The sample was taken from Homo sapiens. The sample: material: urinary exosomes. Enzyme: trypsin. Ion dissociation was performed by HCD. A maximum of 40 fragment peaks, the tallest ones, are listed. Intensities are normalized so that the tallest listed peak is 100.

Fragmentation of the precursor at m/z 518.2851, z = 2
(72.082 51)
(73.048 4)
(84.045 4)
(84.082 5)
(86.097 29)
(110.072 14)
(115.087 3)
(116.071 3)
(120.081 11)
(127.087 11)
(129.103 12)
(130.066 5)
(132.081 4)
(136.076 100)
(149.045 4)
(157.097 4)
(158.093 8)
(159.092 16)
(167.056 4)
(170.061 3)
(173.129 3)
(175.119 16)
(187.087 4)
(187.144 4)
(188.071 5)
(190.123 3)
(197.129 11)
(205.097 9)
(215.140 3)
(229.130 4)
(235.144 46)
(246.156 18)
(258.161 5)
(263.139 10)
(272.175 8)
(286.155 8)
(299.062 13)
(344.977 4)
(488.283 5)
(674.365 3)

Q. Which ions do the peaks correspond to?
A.
m/z 72.08: imm. V
m/z 84.05: imm. E-H2O
m/z 86.10: imm. L/I
m/z 136.08: imm. Y
m/z 158.09: y1-NH3
m/z 159.09: imm. W
m/z 175.12: y1
m/z 229.13: y2-NH3
m/z 235.14: a2
m/z 246.16: y2
m/z 258.16: internal VW-CO
m/z 263.14: b2
m/z 286.16: internal VW
m/z 488.28: y4
m/z 674.37: y5

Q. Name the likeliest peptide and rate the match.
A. YVVWIEAR - very strong, 98%

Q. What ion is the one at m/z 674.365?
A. Identity of m/z 674.365: y5 - the last 5 residues (WIEAR), charge 1+.